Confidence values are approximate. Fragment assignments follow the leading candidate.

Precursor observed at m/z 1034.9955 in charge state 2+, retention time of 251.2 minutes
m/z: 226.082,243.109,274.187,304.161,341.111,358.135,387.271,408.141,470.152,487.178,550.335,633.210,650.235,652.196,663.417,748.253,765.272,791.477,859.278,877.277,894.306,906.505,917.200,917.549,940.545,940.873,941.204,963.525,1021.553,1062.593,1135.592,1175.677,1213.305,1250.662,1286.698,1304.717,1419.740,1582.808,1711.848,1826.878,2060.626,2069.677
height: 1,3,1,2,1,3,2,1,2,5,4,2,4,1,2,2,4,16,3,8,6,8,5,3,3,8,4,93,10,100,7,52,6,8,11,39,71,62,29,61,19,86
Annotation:
226.082 → b2-17
243.109 → b2
274.187 → y2
341.111 → b3-17
358.135 → b3
387.271 → y3
408.141 → internal-DEY
470.152 → b4-17
487.178 → b4
550.335 → y4
633.210 → b5-17
650.235 → b5
663.417 → y5
765.272 → b6
791.477 → y6
877.277 → b7-17
894.306 → b7
906.505 → y7
963.525 → y8
1062.593 → y9
1175.677 → y10
1286.698 → y11-18
1304.717 → y11
1419.740 → y12
1582.808 → y13
1711.848 → y14
1826.878 → y15
Likeliest peptide: NQDEYDEIVGDQIYIVR
Probability correct: 99%
Calculated mass: 2067.9749 Da
Mass error: +0.7 ppm
Intensity explained: 78%
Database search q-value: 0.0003
From protein: Purple acid phosphatase (LOC112275952, A0A7I4FFY1)
Location: 581-597
Species: Physcomitrium patens

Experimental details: Organism: Physcomitrium patens. Digested with trypsin. What were the spectra measured on? LTQ Orbitrap Velos.